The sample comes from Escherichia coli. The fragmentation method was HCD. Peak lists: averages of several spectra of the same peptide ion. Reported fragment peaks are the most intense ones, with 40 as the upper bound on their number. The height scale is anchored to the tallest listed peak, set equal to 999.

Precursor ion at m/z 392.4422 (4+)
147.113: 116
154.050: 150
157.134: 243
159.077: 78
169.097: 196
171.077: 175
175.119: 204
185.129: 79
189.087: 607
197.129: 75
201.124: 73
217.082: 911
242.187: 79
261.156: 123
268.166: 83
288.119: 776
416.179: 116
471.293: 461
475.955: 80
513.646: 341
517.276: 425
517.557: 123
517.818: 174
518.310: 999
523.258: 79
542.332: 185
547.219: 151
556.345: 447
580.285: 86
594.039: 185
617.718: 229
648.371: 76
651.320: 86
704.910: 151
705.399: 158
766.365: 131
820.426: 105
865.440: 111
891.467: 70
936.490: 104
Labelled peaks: 147.113 = y1, 261.156 = y2, 471.293 = y4, 542.332 = y5, 705.399 = y6, 820.426 = y7, 891.467 = y8, 159.077 = b2, 288.119 = b3, 416.179 = b4
Likeliest peptide: SAEQM[Oxidation]LADYAPLNK
Chance of being right: 99%
Molecular formula: C67H107N17O24S
Calculated monoisotopic mass: 1565.7396 Da
Bonds covered: 10 of 13
Protein match: Ribosomal RNA small subunit methyltransferase C (rsmC, P39406)
Residues the ladder does not order: S1-A2, M5-L6, P11-L12